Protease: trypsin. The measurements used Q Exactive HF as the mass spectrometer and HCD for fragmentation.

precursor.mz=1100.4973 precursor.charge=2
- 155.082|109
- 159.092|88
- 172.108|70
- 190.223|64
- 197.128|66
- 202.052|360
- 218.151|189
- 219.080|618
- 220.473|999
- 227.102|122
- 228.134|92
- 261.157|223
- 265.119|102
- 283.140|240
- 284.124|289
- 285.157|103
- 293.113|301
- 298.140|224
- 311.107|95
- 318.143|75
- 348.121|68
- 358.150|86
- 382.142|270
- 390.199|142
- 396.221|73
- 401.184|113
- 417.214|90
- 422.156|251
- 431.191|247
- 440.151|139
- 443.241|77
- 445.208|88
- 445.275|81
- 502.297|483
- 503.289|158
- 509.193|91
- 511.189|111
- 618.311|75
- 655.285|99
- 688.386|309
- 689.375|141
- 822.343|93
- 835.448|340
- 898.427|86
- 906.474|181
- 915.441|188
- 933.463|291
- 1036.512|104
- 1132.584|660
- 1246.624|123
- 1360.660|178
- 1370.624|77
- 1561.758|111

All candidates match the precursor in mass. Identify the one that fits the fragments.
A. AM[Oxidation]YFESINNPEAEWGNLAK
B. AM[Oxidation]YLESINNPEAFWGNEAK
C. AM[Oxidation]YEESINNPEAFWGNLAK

C, namely AM[Oxidation]YEESINNPEAFWGNLAK.

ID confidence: 0.90
Marked peaks: b2-CH4SO (155.082) | imm(W) (159.092) | y2 (218.151) | b2 (219.080) | int(GNL) (285.157) | int(PEA) (298.140) | b3-CH4SO (318.143) | int(WGN) (358.150) | b3 (382.142) | int(YEE) (422.156) | int(M[Oxidation]YE) (440.151) | int(PEAF) (445.208) | y4 (445.275) | y5 (502.297) | b4 (511.189) | y6 (688.386) | b7-H2O (822.343) | y7 (835.448) | y8 (906.474) | y10 (1132.584) | y11 (1246.624) | y12 (1360.660)